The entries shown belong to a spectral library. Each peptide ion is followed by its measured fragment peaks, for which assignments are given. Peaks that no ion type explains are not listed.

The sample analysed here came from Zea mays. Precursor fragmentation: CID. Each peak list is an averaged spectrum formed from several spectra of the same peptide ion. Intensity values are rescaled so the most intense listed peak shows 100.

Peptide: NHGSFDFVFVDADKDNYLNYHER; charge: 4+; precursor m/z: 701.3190
<pre>
mz 441.213, rel 16, label y3
mz 452.694, rel 9, label b8²⁺
mz 526.225, rel 8, label b9²⁺
mz 543.223, rel 7, label b5
mz 584.596, rel 8, label y14³⁺
mz 604.275, rel 20, label y4
mz 633.618, rel 16, label y15³⁺
mz 641.223, rel 10, label b6-NH3
mz 658.249, rel 63, label b6
mz 676.314, rel 13, label y10²⁺
mz 697.054, rel 8, label p-NH3⁴⁺
mz 697.305, rel 10, label p-NH3⁴⁺ iso1
mz 718.317, rel 52, label y5
mz 733.827, rel 12, label y11²⁺
mz 760.834, rel 5, label y12-NH3²⁺
mz 769.344, rel 20, label y12²⁺
mz 777.321, rel 16, label a7
mz 788.291, rel 12, label b7-NH3
mz 805.315, rel 100, label b7
mz 818.349, rel 12, label y13-NH3²⁺
mz 826.857, rel 64, label y13²⁺
mz 831.400, rel 21, label y6
mz 867.880, rel 9, label y14-NH3²⁺
mz 876.391, rel 57, label y14²⁺
mz 887.359, rel 10, label b8-NH3
mz 904.383, rel 66, label b8
mz 941.415, rel 11, label y15-NH3²⁺
mz 949.925, rel 71, label y15²⁺
mz 986.416, rel 6, label b17²⁺
mz 994.461, rel 8, label y7
mz 999.459, rel 11, label y16²⁺
mz 1051.450, rel 19, label b9
mz 1108.503, rel 8, label y8
mz 1223.529, rel 10, label y9
</pre>
Confidence: very strong, 99%

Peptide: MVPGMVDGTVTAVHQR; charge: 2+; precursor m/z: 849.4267
<pre>
mz 286.117, rel 4, label internal PGM
mz 440.230, rel 5, label y3
mz 500.209, rel 12, label internal PGMVD
mz 516.224, rel 3, label b5
mz 539.298, rel 3, label y4
mz 610.333, rel 4, label y5
mz 615.288, rel 3, label b6
mz 711.378, rel 10, label y6
mz 725.355, rel 6, label y14-H2O²⁺
mz 725.855, rel 7, label y14-NH3²⁺
mz 734.361, rel 100, label y14²⁺
mz 783.894, rel 4, label y15²⁺
mz 810.447, rel 6, label y7
mz 911.495, rel 4, label y8
mz 968.513, rel 11, label y9
mz 1083.538, rel 12, label y10
mz 1182.606, rel 4, label y11
mz 1467.715, rel 3, label y14
</pre>
Confidence: very strong, 99%